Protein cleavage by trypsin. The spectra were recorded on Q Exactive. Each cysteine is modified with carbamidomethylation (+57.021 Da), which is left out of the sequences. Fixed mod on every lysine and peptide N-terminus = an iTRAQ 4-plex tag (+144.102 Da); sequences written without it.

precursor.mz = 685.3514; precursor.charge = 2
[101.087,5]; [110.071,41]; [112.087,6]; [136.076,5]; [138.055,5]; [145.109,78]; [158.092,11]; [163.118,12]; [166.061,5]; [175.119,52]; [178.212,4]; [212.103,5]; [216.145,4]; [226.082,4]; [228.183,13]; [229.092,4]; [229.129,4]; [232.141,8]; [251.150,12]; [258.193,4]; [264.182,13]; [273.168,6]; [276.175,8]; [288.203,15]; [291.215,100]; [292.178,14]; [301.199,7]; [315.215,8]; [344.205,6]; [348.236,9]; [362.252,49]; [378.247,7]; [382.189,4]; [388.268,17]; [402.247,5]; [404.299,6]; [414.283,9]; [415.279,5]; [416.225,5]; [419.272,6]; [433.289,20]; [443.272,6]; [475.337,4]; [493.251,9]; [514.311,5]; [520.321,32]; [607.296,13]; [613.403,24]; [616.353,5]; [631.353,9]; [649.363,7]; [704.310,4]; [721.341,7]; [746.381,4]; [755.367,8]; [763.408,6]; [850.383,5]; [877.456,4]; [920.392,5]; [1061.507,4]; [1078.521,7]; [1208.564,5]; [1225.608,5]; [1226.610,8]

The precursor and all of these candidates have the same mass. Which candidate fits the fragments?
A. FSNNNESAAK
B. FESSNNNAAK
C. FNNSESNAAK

The answer is A. b and y ions matched to peaks: 13 for A, 5 for B and 7 for C.

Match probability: 99%
Assignments: 145.109 whole tag | 264.182 a1 | 291.215 y1 | 292.178 b1 | 362.252 y2 | 415.279 y3-H2O | 433.289 y3 | 493.251 b3 | 520.321 y4 | 607.296 b4 | 631.353 y5-H2O | 649.363 y5 | 704.310 b5-NH3 | 721.341 b5 | 746.381 y6-NH3 | 763.408 y6 | 850.383 b6 | 877.456 y7 | 920.392 b7-NH3 | 1061.507 y9-NH3 | 1078.521 y9